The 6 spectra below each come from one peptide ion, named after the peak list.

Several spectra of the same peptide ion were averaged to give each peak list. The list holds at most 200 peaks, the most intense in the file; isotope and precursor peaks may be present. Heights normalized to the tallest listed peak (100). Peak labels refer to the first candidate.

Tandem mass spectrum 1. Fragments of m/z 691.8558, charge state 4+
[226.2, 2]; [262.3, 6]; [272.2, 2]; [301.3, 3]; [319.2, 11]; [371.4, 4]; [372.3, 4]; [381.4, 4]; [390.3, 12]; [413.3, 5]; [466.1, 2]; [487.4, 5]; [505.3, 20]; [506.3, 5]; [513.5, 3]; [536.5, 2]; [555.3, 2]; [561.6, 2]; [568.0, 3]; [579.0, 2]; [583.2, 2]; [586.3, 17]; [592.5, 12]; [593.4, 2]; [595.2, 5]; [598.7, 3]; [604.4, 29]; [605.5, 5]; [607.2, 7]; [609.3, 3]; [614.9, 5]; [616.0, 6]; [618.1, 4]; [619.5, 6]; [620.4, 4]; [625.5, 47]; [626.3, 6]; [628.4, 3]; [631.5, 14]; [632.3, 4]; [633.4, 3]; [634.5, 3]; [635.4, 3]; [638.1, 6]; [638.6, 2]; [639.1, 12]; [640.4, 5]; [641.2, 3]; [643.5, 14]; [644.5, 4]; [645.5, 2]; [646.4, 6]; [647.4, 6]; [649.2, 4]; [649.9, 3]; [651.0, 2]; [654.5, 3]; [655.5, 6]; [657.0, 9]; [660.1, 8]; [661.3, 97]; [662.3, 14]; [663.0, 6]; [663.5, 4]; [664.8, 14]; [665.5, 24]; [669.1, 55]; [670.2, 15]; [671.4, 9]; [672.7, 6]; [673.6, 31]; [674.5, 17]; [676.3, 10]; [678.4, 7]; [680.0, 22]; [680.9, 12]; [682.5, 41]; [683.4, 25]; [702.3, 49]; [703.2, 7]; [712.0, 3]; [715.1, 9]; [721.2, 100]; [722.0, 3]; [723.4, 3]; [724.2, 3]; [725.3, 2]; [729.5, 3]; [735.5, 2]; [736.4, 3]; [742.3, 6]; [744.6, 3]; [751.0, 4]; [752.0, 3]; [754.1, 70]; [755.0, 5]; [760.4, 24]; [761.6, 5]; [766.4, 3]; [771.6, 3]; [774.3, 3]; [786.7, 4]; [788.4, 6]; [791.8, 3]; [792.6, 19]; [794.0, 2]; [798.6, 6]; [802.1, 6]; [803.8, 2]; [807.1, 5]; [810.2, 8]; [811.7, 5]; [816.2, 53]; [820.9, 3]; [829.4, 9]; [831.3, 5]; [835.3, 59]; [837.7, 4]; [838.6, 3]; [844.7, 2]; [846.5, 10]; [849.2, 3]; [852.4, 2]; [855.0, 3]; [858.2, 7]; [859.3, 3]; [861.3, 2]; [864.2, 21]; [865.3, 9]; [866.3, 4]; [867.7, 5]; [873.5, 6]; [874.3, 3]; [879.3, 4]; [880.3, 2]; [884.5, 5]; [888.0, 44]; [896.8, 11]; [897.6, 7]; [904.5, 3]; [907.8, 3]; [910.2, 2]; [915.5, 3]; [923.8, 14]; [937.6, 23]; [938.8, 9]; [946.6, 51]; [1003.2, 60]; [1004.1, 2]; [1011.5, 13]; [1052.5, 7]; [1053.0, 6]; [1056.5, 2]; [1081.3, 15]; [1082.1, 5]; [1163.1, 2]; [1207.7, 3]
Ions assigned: 319.2 y3 +GSR, 390.3 y4 +A, 505.3 y5 +D, 604.4 y6 +V, 661.3 y7 +G, 873.5 y9 +LV, 846.5 b16++, 896.8 b17++ +T, 946.6 b18++ +V, 631.5 b18+++, 1003.2 b19++ +L, 669.1 b19+++, 702.3 b20+++ +V, 1081.3 b21++ +G, 721.2 b21+++, 754.1 b22+++ +V, 792.6 b23+++ +D, 816.2 b24+++ +A, 835.3 b25+++ +G, 864.2 b26+++ +S, 586.3 y6-H2O, 888.0 b17-H2O++, 937.6 b18-H2O++, 760.4 y8 or b14++, 506.3 y5 isotope, 605.5 y6 isotope, 662.3 y7 isotope
Candidates, best first: {"NGLTVATEHHPYAQTATVLVGVDAGSR": "99%"}

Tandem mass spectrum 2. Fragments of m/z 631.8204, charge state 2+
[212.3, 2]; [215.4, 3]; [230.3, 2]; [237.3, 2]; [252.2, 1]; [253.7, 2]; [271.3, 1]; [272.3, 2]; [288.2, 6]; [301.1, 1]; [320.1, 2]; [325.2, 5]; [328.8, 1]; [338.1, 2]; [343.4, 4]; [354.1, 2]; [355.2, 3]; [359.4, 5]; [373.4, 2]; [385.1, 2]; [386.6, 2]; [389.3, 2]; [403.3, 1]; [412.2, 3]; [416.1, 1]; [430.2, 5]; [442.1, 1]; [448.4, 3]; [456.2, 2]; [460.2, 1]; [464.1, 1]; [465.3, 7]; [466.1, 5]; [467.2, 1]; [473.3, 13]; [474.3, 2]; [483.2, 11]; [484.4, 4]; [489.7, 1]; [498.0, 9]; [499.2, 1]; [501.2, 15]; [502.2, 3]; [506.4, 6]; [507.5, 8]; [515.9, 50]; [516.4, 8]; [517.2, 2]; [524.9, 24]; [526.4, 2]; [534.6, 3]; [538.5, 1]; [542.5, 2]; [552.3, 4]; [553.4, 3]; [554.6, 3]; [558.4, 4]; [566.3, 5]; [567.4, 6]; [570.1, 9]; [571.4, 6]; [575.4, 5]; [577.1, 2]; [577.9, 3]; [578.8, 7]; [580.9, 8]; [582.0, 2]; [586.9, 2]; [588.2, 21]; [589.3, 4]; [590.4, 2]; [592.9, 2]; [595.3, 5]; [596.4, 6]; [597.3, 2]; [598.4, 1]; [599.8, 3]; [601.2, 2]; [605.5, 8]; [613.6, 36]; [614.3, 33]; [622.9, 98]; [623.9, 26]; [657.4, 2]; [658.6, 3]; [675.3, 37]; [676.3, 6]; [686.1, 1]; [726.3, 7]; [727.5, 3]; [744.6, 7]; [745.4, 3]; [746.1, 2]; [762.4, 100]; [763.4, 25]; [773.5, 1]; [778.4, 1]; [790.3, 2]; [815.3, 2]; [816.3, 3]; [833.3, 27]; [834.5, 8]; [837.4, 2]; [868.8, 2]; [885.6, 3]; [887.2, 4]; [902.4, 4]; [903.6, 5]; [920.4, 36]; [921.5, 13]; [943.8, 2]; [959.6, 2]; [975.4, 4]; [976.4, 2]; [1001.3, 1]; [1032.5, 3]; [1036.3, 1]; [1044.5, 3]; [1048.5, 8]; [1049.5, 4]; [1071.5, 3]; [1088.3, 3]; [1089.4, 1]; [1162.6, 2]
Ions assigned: 288.2 y2 +LR, 473.3 y4 +NA, 675.3 y6 +SD, 762.4 y7 +S, 833.3 y8 +A, 920.4 y9 +S, 1048.5 y10 +Q, 524.9 y10++, 430.2 b4, 501.2 b5 +A, 790.3 b8 +SSD, 975.4 b10 +NA, 816.3 y8-NH3, 902.4 y9-H2O, 515.9 y10-H2O++, 325.2 b3-H2O, 412.2 b4-H2O, 483.2 b5-H2O, 1071.5 b11-NH3, 588.2 y5 or b6, 622.9 parent-H2O++, 474.3 y4 isotope, 484.4 b5-H2O isotope, 502.2 b5 isotope, 676.3 y6 isotope, 763.4 y7 isotope, 921.5 y9 isotope, 976.4 b10 isotope, 1049.5 y10 isotope
Candidates, best first: {"LTQSASSDNALR": "99%"}

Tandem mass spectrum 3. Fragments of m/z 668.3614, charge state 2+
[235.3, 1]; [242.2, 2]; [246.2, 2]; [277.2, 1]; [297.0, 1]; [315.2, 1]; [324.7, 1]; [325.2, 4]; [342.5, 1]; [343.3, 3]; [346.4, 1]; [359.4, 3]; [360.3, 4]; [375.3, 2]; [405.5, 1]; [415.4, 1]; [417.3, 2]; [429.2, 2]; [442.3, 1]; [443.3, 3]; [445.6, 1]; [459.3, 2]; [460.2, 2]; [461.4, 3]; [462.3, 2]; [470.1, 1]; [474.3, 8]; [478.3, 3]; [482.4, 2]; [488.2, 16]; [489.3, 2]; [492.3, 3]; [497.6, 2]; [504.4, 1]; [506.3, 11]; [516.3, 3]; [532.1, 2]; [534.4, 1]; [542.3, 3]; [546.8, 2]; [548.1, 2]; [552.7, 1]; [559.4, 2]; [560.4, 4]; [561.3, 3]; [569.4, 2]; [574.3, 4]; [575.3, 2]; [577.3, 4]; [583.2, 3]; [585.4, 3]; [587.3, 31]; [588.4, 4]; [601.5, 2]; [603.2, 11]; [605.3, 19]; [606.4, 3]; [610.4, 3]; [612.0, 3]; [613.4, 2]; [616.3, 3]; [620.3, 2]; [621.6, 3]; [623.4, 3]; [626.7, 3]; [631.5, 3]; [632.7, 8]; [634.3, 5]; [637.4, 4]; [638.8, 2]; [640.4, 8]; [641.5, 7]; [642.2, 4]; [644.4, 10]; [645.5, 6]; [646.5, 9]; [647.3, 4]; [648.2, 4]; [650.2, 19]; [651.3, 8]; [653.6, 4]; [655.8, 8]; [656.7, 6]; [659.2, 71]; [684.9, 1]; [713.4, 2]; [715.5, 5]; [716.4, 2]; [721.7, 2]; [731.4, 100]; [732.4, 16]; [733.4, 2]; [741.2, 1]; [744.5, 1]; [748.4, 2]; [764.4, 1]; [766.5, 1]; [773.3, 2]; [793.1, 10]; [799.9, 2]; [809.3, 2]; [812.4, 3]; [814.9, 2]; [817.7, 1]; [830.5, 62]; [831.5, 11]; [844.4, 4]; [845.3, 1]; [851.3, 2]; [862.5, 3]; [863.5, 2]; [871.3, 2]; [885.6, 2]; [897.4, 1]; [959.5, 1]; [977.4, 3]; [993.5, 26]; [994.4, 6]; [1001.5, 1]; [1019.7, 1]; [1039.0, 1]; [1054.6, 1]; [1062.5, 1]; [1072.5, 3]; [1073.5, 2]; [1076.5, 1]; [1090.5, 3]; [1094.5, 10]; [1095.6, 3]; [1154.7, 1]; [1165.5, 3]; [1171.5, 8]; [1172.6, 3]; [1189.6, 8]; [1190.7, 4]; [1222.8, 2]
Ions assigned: 359.4 y3 +LVK, 474.3 y4 +D, 603.2 y5 +E, 731.4 y7 +GA, 830.5 y8 +V, 993.5 y9 +Y, 1094.5 y10 +T, 343.3 b4, 506.3 b5 +Y, 605.3 b6 +V, 862.5 b9 +GAE, 977.4 b10 +D, 1090.5 b11 +L, 1189.6 b12 +V, 585.4 y5-H2O, 713.4 y7-H2O, 812.4 y8-H2O, 325.2 b4-H2O, 488.2 b5-H2O, 587.3 b6-H2O, 644.4 b7-H2O, 844.4 b9-H2O, 1072.5 b11-H2O, 1171.5 b12-H2O, 478.3 a5, 577.3 a6, 634.3 a7, 659.2 parent-H2O++, 489.3 b5-H2O isotope, 588.4 b6-H2O isotope, 606.4 b6 isotope, 732.4 y7 isotope, 831.5 y8 isotope, 845.3 b9-H2O isotope, 863.5 b9 isotope, 994.4 y9 isotope, 1073.5 b11-H2O isotope, 1095.6 y10 isotope, 1172.6 b12-H2O isotope, 1190.7 b12 isotope
Candidates, best first: {"LGATYVGAEDLVK": "99%"}

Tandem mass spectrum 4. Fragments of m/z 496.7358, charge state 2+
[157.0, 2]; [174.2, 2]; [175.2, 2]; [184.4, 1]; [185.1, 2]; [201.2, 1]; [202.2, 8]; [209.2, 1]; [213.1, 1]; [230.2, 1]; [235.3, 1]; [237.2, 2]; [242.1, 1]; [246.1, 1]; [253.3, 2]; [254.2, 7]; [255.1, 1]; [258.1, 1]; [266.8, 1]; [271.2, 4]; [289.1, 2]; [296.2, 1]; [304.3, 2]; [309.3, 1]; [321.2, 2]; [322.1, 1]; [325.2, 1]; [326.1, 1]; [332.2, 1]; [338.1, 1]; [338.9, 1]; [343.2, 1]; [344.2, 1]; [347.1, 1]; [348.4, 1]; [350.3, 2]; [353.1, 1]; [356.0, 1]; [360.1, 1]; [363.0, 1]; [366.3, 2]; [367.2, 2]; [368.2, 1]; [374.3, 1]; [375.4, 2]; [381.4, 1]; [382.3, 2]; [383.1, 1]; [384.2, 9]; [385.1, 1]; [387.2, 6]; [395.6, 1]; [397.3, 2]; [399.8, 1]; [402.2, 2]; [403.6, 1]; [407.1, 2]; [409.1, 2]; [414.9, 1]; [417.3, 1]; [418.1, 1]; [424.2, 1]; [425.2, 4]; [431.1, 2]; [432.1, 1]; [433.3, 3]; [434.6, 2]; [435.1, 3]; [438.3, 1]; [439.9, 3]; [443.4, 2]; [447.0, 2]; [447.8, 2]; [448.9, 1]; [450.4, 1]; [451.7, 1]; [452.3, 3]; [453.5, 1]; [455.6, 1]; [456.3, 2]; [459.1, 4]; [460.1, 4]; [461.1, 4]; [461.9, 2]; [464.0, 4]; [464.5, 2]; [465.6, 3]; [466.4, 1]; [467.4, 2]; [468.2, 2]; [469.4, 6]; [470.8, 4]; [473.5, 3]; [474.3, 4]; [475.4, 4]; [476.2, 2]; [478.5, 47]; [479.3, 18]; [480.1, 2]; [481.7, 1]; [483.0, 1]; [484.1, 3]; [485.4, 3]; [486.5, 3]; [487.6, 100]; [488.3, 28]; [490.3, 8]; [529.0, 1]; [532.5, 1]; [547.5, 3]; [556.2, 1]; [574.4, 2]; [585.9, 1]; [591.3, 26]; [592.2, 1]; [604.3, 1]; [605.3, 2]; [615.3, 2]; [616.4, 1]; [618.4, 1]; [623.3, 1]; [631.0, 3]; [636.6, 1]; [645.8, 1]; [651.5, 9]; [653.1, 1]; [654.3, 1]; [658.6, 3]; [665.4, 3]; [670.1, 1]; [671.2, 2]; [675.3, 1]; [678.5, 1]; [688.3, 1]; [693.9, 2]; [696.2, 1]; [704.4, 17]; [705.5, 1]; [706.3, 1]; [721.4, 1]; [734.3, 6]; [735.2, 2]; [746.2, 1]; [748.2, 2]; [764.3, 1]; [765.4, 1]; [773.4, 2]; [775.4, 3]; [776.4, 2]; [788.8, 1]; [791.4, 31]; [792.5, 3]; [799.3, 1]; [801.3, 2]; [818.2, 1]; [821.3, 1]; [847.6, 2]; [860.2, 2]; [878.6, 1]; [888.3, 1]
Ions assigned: 490.3 y4, 591.3 y5 +T, 704.4 y6 +L, 791.4 y7 +S, 202.2 b2 +NS, 289.1 b3 +S, 402.2 b4 +L, 773.4 y7-H2O, 271.2 b3-H2O, 384.2 b4-H2O, 801.3 b8-NH3, 487.6 parent-H2O++, 385.1 b4-H2O isotope, 592.2 y5 isotope, 705.5 y6 isotope, 792.5 y7 isotope
Candidates, best first: {"NSSLTDAER": "99%"}

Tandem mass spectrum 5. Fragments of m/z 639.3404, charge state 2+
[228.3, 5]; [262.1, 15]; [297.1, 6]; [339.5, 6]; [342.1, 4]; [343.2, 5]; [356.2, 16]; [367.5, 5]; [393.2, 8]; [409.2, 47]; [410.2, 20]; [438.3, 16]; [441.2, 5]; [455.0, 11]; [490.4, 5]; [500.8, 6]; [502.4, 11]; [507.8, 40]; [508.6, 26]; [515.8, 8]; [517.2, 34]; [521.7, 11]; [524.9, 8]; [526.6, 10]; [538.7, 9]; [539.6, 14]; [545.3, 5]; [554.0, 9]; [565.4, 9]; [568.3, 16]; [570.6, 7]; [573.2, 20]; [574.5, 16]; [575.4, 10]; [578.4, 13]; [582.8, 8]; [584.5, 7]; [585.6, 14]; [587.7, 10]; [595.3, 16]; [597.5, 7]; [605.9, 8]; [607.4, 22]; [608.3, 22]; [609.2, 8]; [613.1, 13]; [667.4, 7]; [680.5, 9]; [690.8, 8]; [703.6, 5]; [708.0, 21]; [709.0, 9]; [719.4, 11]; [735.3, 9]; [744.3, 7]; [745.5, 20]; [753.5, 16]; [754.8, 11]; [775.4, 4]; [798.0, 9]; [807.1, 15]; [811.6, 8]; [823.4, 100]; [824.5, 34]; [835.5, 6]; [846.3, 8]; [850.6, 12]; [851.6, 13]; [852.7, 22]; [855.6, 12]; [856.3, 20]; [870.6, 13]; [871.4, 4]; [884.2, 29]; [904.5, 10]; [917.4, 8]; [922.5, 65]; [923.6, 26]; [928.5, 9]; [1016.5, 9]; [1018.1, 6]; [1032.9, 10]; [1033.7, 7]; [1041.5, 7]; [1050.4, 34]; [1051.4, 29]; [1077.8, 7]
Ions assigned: 262.1 y2 +DK, 409.2 y3 +F, 607.4 y5 +VV, 823.4 y7 +DT, 922.5 y8 +V, 1050.4 y9 +Q, 582.8 y10++ +N, 228.3 b2 +LN, 356.2 b3 +Q, 1016.5 b9, 490.4 y4-H2O, 904.5 y8-H2O, 438.3 b4-NH3, 824.5 y7 isotope, 923.6 y8 isotope
Candidates, best first: {"LNQVDTVVFDK": "99%"}

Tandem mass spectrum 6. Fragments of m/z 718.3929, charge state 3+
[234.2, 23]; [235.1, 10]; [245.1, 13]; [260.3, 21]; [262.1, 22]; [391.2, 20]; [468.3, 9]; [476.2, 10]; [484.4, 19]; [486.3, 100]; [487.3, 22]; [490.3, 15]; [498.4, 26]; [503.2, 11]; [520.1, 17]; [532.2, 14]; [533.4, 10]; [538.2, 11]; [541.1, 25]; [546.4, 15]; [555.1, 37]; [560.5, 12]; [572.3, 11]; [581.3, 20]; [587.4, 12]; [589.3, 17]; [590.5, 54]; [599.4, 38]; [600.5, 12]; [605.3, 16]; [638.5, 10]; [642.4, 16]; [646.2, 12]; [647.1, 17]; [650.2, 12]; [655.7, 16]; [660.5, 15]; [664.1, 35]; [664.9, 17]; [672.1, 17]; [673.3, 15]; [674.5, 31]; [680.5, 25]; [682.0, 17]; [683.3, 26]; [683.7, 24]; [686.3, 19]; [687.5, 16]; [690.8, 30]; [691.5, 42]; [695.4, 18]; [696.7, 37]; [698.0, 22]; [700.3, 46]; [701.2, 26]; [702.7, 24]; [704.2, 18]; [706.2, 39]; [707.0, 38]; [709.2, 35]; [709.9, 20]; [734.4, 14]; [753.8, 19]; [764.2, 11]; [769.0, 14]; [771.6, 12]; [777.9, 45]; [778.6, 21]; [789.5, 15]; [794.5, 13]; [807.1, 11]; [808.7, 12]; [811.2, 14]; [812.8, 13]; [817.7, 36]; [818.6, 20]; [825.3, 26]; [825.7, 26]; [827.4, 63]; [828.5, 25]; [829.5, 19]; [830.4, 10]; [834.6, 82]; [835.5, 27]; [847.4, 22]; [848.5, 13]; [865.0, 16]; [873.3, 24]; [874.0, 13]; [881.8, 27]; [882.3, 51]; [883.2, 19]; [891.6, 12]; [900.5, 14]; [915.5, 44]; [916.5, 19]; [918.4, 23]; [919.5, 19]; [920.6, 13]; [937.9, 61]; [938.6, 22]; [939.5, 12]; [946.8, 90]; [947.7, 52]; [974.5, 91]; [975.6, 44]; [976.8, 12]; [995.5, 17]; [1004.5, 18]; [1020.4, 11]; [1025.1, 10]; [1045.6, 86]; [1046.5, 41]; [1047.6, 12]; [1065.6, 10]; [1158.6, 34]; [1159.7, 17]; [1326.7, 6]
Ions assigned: 260.3 y2 +LK, 486.3 y4 +PE, 599.4 y5 +I, 827.4 y7 +DI, 974.5 y8 +F, 1045.6 y9 +A, 1158.6 y10 +I, 817.7 y14++, 946.8 y16++ +EE, 262.1 b2 +NF, 391.2 b3 +E, 520.1 b4 +E, 995.5 b8, 498.4 b8++, 555.1 b9++ +I, 590.5 b10++ +A, 1326.7 b11 +F, 664.1 b11++, 777.9 b13++ +DI, 834.6 b14++ +I, 581.3 y5-H2O or b10-H2O++, 882.3 b7 or y15++, 487.3 y4 isotope, 600.5 y5 isotope, 828.5 y7 isotope, 975.6 y8 isotope, 1046.5 y9 isotope, 1159.7 y10 isotope
Candidates, best first: {"NFEEKPHLIAFDIIPELK": "99%"}

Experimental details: Material from Schizosaccharomyces pombe was analysed. The peptide ions were fragmented by CID. MS2 resolution: low (0.5 m/z tolerance).